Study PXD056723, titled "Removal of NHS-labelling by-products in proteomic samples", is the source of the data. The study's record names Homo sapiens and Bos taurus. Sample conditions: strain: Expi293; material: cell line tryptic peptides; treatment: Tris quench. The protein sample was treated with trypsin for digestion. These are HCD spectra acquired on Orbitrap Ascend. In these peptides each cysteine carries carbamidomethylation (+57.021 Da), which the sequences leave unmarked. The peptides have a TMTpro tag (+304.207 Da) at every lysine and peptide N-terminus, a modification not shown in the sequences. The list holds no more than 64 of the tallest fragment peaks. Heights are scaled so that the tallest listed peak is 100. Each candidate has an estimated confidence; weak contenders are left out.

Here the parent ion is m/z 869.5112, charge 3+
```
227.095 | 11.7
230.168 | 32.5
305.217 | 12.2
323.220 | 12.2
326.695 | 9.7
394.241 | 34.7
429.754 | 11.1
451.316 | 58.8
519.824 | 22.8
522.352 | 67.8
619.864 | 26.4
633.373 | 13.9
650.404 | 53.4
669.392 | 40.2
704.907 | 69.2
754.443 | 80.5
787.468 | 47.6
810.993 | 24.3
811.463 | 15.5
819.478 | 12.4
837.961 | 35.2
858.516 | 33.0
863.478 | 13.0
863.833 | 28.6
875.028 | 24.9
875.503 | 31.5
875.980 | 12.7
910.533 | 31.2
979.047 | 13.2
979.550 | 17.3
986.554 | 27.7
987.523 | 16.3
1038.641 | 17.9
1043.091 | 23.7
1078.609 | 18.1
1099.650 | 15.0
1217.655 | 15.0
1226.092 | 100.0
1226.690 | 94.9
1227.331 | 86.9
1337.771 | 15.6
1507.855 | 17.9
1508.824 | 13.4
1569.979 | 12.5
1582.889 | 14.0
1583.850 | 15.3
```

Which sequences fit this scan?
{"SKVDEAVAVLQAHQAK": 0.99}

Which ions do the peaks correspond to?
- y1, 451.316
- y2, 522.352
- y3, 650.404
- y4, 787.468
- y4++, 394.241
- y5, 858.516
- y5++, 429.754
- y6, 986.554
- y7, 1099.650
- b4, 1038.641
- b4++, 519.824
- b6++, 619.864
- b7, 1337.771
- b7++, 669.392
- b8++, 704.907
- b9, 1507.855
- b9++, 754.443
- b10++, 810.993
- b11++, 875.028
- b12++, 910.533
- b13++, 979.047
- b14++, 1043.091
- b15++, 1078.609
- y3-NH3, 633.373
- precursor-NH3+++, 863.833
- b13++ iso1, 979.550

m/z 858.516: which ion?
Assignment for m/z 858.516: y5, i.e. the last 5 residues (AHQAK), charge 1+.

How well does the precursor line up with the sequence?
Theoretical m/z = 869.5197, thus error = -9.8 ppm.

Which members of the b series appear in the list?
b4, b6, b7, b8, b9, b10, b11, b12, b13, b14 and b15.

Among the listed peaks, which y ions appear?
y1, y2, y3, y4, y5, y6 and y7.